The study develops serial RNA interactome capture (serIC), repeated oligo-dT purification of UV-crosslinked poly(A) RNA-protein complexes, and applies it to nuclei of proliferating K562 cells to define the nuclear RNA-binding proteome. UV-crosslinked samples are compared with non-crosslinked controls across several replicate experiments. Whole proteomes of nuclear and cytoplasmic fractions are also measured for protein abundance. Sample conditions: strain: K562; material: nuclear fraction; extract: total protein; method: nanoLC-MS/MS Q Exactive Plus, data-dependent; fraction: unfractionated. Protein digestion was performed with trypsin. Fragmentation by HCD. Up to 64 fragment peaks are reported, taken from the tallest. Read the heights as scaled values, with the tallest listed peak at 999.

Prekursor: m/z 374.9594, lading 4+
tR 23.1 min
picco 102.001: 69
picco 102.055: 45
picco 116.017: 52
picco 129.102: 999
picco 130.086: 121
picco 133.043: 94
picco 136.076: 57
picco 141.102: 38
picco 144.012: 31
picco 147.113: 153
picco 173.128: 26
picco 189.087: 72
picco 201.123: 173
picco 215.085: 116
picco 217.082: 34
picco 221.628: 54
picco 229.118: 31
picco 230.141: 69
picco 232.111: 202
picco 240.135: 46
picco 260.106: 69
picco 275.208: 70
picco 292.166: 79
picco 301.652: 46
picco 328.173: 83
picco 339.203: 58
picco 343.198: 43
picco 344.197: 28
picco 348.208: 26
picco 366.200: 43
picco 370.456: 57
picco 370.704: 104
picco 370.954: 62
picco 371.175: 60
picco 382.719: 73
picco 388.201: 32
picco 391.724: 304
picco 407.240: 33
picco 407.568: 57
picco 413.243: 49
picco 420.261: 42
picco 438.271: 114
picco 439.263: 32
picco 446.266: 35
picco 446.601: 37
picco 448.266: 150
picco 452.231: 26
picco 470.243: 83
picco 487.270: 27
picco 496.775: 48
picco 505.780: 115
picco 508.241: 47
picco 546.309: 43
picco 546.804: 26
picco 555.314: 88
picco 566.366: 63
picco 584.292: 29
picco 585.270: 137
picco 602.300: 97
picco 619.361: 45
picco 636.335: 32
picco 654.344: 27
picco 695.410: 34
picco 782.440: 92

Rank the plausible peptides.
C(+57.02)VKVDLSEKYKK, 99%

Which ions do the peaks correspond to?
y1-H2O = 129.102, y6++ = 391.724, a2 = 232.111, int LS = 201.123, y1 = 147.113, y7++ = 448.266, b5-NH3 = 585.270, y1-NH3 = 130.086, y8++ = 505.780, y3 = 438.271, p-NH3++++ = 370.704, b5 = 602.300, a1 = 133.043, y6 = 782.440, y9++ = 555.314, b4-NH3 = 470.243, int KY = 292.166, y6-H2O++ = 382.719, int SE-CO = 189.087, y2 = 275.208, b2 = 260.106, y4 = 566.366, p-NH3++++ iso1 = 370.954, b3-NH3 = 371.175, y5-H2O++ = 339.203, p-H2O++++ = 370.456, immonium Y = 136.076, y10+++ = 413.243, y8-H2O++ = 496.775, int SEKY = 508.241, b5++ = 301.652, immonium E = 102.055, y10++ = 619.361, int KVD = 343.198, y9-H2O++ = 546.309, y3-H2O = 420.261, y11+++ iso1 = 446.601, y11+++ = 446.266, y5 = 695.410, int SE = 217.082, b3 = 388.201, y7-H2O++ = 439.263, int DL = 229.118, b5-H2O = 584.292, b4 = 487.270, y9-NH3++ = 546.804, int LS-CO = 173.128, y5++ = 348.208

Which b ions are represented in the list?
b2, b3, b4 and b5.

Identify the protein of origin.
Matrin-3 (MATR3, P43243), residues 563 to 574.

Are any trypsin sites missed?
Missed sites: 3, after K3, K9 and K11.

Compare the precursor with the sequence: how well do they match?
The mass error is +1.1 ppm, as the calculated m/z is 374.9590.